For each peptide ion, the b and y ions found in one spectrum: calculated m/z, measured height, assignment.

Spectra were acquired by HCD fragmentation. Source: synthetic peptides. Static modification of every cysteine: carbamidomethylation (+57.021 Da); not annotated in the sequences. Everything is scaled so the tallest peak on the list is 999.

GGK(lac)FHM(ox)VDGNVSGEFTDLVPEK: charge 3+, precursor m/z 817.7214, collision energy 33
(115.05 11) (b2);(147.11 147) (y1);(187.11 13) (y3++);(276.16 67) (y2);(315.17 117) (b3);
(373.21 999) (y3);(472.28 96) (y4);(480.72 38) (b8++);(509.23 29) (b9++);(566.25 68) (b10++);
(585.36 40) (y5);(599.29 55) (b5);(615.78 66) (b11++);(700.39 66) (y6);(746.33 48) (b6);
(801.44 120) (y7);(845.40 75) (b7);(948.50 76) (y8);(960.42 75) (b8);(1017.45 57) (b9);
(1077.55 32) (y9);(1131.49 175) (b10);(1134.57 94) (y10);(1221.60 182) (y11);(1230.56 71) (b11)

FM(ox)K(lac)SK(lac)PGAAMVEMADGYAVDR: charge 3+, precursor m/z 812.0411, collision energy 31
(175.12 999) (y1);(290.15 313) (y2);(389.21 112) (y3);(460.25 270) (y4);(468.73 271) (b7++);
(495.23 288) (b3);(499.22 23) (y9++);(504.25 634) (b8++);(539.77 367) (b9++);(605.29 366) (b10++);
(623.31 71) (y5);(654.82 123) (b11++);(680.34 828) (y6);(714.32 57) (y13++);(778.35 49) (y15++);
(782.38 661) (b5);(795.36 833) (y7);(866.40 558) (y8);(879.43 52) (b6);(926.93 125) (y17++);
(936.45 57) (b7);(997.44 649) (y9);(1070.51 37) (y19++);(1078.52 298) (b9);(1126.48 420) (y10);
(1209.56 308) (b10);(1225.55 856) (y11);(1308.63 20) (b11);(1356.59 37) (y12);(1427.63 83) (y13)

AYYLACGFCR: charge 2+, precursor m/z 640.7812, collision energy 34
(175.12 307) (y1);(235.11 780) (b2);(335.15 66) (y2);(350.14 26) (y5++);(398.17 232) (b3);
(482.22 51) (y3);(511.26 69) (b4);(539.24 203) (y4);(699.27 495) (y5);(770.31 999) (y6);
(883.39 549) (y7);(1046.45 486) (y8)

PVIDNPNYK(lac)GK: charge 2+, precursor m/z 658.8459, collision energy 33
(147.11 51) (y1);(197.13 999) (b2);(204.13 165) (y2);(310.21 97) (b3);(389.71 35) (y6++);
(404.25 352) (y3);(425.24 247) (b4);(446.73 12) (y7++);(504.24 6) (y8++);(539.28 68) (b5);
(557.28 9) (b9++);(567.31 205) (y4);(636.34 10) (b6);(681.36 84) (y5);(750.38 23) (b7);
(778.41 883) (y6);(892.45 353) (y7);(913.44 21) (b8);(1007.48 528) (y8);(1120.56 808) (y9);
(1219.63 169) (y10)

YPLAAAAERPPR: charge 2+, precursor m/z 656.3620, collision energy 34
(175.12 999) (y1);(261.12 245) (b2);(369.22 219) (y3);(374.21 81) (b3);(445.24 95) (b4);
(516.28 70) (b5);(525.33 89) (y4);(574.83 481) (y11++);(796.44 62) (y7);(867.48 93) (y8);
(938.52 100) (y9);(943.50 147) (b9);(1051.60 107) (y10)

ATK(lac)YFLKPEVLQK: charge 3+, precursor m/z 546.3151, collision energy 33
(147.11 457) (y1);(173.09 162) (b2);(187.11 58) (b3++);(244.17 73) (y4++);(275.17 178) (y2);
(357.21 215) (y6++);(373.21 146) (b3);(388.26 185) (y3);(421.26 74) (y7++);(477.80 32) (y8++);
(487.32 114) (y4);(551.34 128) (y9++);(616.37 77) (y5);(625.34 40) (b10++);(632.87 292) (y10++);
(713.42 999) (y6);(732.93 182) (y11++);(783.45 123) (y12++);(841.51 217) (y7);(954.60 115) (y8);
(1101.67 126) (y9);(1264.73 71) (y10)

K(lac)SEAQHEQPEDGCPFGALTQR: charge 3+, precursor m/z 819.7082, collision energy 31
(175.12 138) (y1);(288.16 129) (b2);(303.18 53) (y2);(396.72 4) (y7++);(404.23 98) (y3);
(417.20 59) (b3);(441.70 19) (b7++);(445.25 293) (y8++);(488.24 46) (b4);(505.73 166) (b8++);
(517.31 131) (y4);(525.26 8) (y9++);(553.77 22) (y10++);(554.26 30) (b9++);(588.35 72) (y5);
(616.29 18) (b5);(618.78 41) (b10++);(645.37 292) (y6);(676.29 53) (b11++);(704.80 32) (b12++);
(753.35 28) (b6);(784.82 13) (b13++);(792.44 193) (y7);(833.34 6) (b14++);(882.40 131) (b7);
(889.49 999) (y8);(935.39 16) (b16++);(1010.45 514) (b8);(1020.96 34) (y18++);(1106.54 52) (y10);
(1221.57 1) (y11);(1236.55 53) (b10);(1408.60 8) (b12)

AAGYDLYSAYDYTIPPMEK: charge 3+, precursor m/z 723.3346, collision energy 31
(143.08 78) (b2);(147.11 77) (y1);(200.10 67) (b3);(252.63 6) (y4++);(276.16 48) (y2);
(301.15 102) (y5++);(363.17 10) (b4);(407.20 67) (y3);(478.19 34) (b5);(489.75 5) (y8++);
(504.25 151) (y4);(591.28 80) (b6);(601.30 999) (y5);(714.39 129) (y6);(754.34 32) (b7);
(815.43 91) (y7);(841.37 19) (b8);(903.42 3) (y15++);(912.41 51) (b9);(978.50 45) (y8);
(1075.47 9) (b10);(1093.52 20) (y9);(1190.50 29) (b11);(1256.59 3) (y10);(1327.62 4) (y11);
(1353.56 7) (b12);(1454.61 1) (b13)